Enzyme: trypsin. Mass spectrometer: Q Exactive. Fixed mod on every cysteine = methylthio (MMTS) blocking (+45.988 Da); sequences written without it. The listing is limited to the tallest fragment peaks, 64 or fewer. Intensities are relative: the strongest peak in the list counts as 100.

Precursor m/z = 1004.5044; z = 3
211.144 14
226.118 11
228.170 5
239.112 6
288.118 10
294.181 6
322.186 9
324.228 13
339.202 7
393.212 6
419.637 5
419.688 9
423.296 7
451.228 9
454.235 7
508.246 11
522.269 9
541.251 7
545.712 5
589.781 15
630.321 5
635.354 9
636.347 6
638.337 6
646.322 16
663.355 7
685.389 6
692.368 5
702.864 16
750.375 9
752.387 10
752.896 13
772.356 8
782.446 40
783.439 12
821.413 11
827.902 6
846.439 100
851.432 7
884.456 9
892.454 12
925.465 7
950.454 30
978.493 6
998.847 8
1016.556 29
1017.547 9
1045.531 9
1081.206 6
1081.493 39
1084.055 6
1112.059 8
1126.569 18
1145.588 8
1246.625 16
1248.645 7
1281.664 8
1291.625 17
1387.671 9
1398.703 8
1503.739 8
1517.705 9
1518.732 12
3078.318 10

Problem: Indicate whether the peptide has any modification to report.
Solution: Yes, the peptide carries oxidation on M25.

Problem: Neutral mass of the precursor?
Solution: By the relation M = (m/z − 1.00728) × 3, M is 3010.491 Da.

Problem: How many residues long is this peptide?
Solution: It has 27 residues.

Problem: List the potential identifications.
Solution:
1. AIHEALDAEMPLIVCITEGIPQLDM(ox)VK, probability 99%

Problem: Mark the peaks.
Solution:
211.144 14 internal PL
226.118 11 b4++
228.170 5 y2-H2O
239.112 6 ?
288.118 10 internal TEG
294.181 6 ?
322.186 9 b3
324.228 13 internal PLI
339.202 7 internal IPQ
393.212 6 y3
419.637 5 ?
419.688 9 ?
423.296 7 internal PLIV
451.228 9 b4
454.235 7 ?
508.246 11 y4
522.269 9 b5
541.251 7 b10++
545.712 5 ?
589.781 15 b11++
630.321 5 ?
635.354 9 b6
636.347 6 ?
638.337 6 ?
646.322 16 b12++
663.355 7 ?
685.389 6 y6-CH4SO
692.368 5 ?
702.864 16 b13++
750.375 9 b7
752.387 10 b14++
752.896 13 ?
772.356 8 ?
782.446 40 ?
783.439 12 ?
821.413 11 b8
827.902 6 ?
846.439 100 y7
851.432 7 ?
884.456 9 ?
892.454 12 ?
925.465 7 ?
950.454 30 b9
978.493 6 ?
998.847 8 parent-NH3+++
1016.556 29 y9
1017.547 9 ?
1045.531 9 ?
1081.206 6 ?
1081.493 39 b10
1084.055 6 ?
1112.059 8 ?
1126.569 18 ?
1145.588 8 y10
1246.625 16 y11
1248.645 7 ?
1281.664 8 ?
1291.625 17 b12
1387.671 9 ?
1398.703 8 ?
1503.739 8 ?
1517.705 9 ?
1518.732 12 ?
3078.318 10 ?

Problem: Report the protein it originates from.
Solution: Succinate--CoA ligase [ADP/GDP-forming] subunit alpha, mitochondrial (LOC103506896, A0A1S3CX11), residues 117 to 143.

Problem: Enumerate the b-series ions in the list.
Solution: b3, b4, b5, b6, b7, b8, b9, b10, b11, b12, b13 and b14.